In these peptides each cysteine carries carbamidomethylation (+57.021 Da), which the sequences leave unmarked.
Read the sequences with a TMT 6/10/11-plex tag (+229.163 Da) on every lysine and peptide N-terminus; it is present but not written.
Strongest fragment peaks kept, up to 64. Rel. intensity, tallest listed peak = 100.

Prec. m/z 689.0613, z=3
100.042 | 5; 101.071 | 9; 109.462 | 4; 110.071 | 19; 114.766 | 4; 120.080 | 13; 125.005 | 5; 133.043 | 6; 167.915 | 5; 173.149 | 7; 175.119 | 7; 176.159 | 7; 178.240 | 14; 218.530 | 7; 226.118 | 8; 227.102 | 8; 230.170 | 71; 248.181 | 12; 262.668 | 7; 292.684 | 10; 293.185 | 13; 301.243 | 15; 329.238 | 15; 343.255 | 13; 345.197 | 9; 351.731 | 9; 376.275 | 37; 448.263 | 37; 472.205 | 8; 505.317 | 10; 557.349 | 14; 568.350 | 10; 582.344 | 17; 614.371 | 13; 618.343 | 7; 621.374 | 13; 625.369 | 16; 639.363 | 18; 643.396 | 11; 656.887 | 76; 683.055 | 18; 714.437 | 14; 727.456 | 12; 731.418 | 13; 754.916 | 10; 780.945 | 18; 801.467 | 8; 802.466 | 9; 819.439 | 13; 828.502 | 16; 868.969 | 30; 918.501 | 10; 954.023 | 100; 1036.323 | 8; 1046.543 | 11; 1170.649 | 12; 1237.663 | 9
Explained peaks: y1 +K at 376.275, y2 +E at 505.317, y5²⁺ +FSR at 448.263, y8 +IND at 1237.663, y11²⁺ +GLT at 754.916, y12²⁺ +E at 819.439, y13²⁺ +V at 868.969, b1 +V at 329.238, b3 +VE at 557.349, b4 +G at 614.371, b5 +L at 727.456, b6 +T at 828.502, b9 +IND at 1170.649, y4-NH3 at 731.418, a1 at 301.243, precursor-H2O³⁺ at 683.055, Imm-F at 120.080, cleaved tag at 230.170
Hits:
- VVEGLTINDFSREK [very high, 99%]
Modified residues: only the fixed ones
Elemental formula: C86[13C]8H155N21[15N]2O28
Monoisotopic mass: 2064.1621 Da
Error: -0.0 ppm
Bond coverage: 9 of 13
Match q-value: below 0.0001
Organism: Felis catus
Observed mass: 2064.162 Da
Order not fixed by the main ion series: I7-D9, F10-R12

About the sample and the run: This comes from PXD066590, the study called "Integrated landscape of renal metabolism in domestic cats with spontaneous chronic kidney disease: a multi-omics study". Taxon: Felis catus. Recorded for this sample: material: kidney medulla. Protease for the digest: trypsin. The mass spectrometer was Orbitrap Fusion Lumos.